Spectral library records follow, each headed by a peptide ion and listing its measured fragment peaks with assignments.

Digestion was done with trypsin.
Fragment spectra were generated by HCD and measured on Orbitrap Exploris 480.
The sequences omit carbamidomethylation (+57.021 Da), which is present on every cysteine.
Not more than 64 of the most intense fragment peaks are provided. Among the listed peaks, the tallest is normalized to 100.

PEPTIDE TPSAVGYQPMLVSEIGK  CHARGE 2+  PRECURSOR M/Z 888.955
110.071: I = 10 | 120.080: I = 26
129.102: I = 28 (y(1)-H2O+) | 130.085: I = 12 (y(1)-NH3+)
136.075: I = 19 (Imm-Y) | 147.112: I = 23 (y(1)+)
159.076: I = 10 (internal SA) | 171.112: I = 41 (a(2)+)
185.091: I = 16 (internal PS) | 186.122: I = 8 (y(2)-H2O+)
199.107: I = 48 (b(2)+) | 204.133: I = 49 (y(2)+)
228.134: I = 8 (internal AVG) | 233.163: I = 13
238.117: I = 21 (internal PSA-H2O) | 256.128: I = 34 (internal PSA)
268.128: I = 27 (b(3)-H2O+) | 286.138: I = 26 (b(3)+)
311.170: I = 12 | 317.216: I = 26 (y(3)+)
321.154: I = 13 | 327.202: I = 15
329.180: I = 16 (a(4)+) | 339.164: I = 52 (b(4)-H2O+)
342.182: I = 19 (internal PML) | 355.197: I = 24 (internal PSAV)
357.174: I = 69 (b(4)+) | 428.249: I = 38 (y(4)-H2O+)
438.231: I = 19 (b(5)-H2O+) | 441.252: I = 16 (internal PMLV)
446.259: I = 11 (y(4)+) | 451.226: I = 8
453.214: I = 8 | 456.242: I = 32 (b(5)+)
495.256: I = 13 (b(6)-H2O+) | 513.262: I = 11 (b(6)+)
533.290: I = 50 (y(5)+) | 552.285: I = 9
632.361: I = 24 (y(6)+) | 639.316: I = 11
648.336: I = 9 (a(7)+) | 657.325: I = 14 (internal PMLVSE)
658.324: I = 19 (b(7)-H2O+) | 676.323: I = 10 (b(7)+)
703.343: I = 8 | 745.446: I = 9 (y(7)+)
746.447: I = 9 | 770.410: I = 9
771.407: I = 11 | 786.376: I = 9 (b(8)-H2O+)
789.397: I = 10 | 804.388: I = 16 (b(8)+)
973.533: I = 66 (y(9)+) | 974.536: I = 100
1084.574: I = 18 (y(10)-NH3+) | 1085.571: I = 23 (y(10)-NH3+ isotope)
1086.557: I = 10 | 1101.593: I = 12 (y(10)+)
1102.597: I = 15 (y(10)+ isotope) | 1265.659: I = 19
1321.678: I = 24 (y(12)+) | 1322.679: I = 76
1421.751: I = 24 | 1579.813: I = 12
How sure: 99%